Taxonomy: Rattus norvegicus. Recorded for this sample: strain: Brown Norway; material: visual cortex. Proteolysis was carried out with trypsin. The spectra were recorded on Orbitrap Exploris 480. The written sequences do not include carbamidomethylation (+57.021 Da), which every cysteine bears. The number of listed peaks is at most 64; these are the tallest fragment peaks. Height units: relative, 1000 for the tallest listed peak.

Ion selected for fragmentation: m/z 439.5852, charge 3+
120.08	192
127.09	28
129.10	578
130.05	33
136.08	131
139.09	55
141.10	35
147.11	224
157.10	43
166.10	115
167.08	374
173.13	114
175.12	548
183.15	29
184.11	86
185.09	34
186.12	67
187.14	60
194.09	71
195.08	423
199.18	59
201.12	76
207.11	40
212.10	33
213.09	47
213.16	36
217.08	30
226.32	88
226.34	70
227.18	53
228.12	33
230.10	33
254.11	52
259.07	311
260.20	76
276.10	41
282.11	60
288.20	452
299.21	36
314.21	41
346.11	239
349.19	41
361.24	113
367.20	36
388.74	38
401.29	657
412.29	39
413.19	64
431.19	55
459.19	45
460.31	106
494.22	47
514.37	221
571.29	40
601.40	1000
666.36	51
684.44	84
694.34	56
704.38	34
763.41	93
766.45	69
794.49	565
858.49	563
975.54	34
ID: GKLLSNDEVTIK
Posterior probability: 90%
Chemical formula: C57H101N15O20 | Explained intensity: 14% | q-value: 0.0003 | Protein match: RCG52996, isoform CRA_a (Tfg, Q6AYR1) | Protein positions: 46-57 | Species: Rattus norvegicus | Measured neutral mass: 1315.734 Da | Order not fixed by the main ion series: G1-K2, S5-N6, D7-E8
Matched peaks: 129.10 y1-H2O, 141.10 b3-H2O(2+), 147.11 y1, 186.12 b2, 260.20 y2, 299.21 b3, 361.24 y3, 412.29 b4, 460.31 y4, 704.38 y6